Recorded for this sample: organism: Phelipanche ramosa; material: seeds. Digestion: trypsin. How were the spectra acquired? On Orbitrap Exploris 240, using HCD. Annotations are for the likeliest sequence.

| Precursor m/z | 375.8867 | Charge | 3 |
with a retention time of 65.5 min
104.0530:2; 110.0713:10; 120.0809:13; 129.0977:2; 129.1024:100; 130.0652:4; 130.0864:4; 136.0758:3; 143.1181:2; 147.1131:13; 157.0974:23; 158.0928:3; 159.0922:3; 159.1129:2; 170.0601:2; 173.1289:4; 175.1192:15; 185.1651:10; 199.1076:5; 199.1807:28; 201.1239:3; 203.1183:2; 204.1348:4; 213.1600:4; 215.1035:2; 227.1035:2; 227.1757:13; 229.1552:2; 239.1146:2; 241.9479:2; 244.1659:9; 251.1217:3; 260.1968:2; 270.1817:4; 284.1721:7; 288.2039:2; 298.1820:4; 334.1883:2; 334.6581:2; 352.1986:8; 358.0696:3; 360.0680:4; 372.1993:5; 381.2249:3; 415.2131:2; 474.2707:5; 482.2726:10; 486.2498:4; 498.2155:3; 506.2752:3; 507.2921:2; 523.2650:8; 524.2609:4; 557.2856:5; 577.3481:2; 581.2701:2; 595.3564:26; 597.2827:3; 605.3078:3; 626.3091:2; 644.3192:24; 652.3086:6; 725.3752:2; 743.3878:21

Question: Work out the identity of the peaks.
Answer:
mz,ion
104.05,Imm-M
110.07,Imm-H
129.10,a2
130.09,y1-NH3
147.11,y1
157.10,b2
185.17,internal VL-CO
199.18,internal LI-CO
213.16,internal VL
227.18,internal LI
270.18,b3
284.17,y2
372.20,y7++
415.21,y3
486.25,y4
557.29,y5
626.31,y6-H2O
644.32,y6
725.38,y7-H2O
743.39,y7

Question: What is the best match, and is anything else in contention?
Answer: GVLIVSAAMHK 0.99

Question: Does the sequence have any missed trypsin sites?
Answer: Zero.

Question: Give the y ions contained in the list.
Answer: y1, y2, y3, y4, y5, y6 and y7.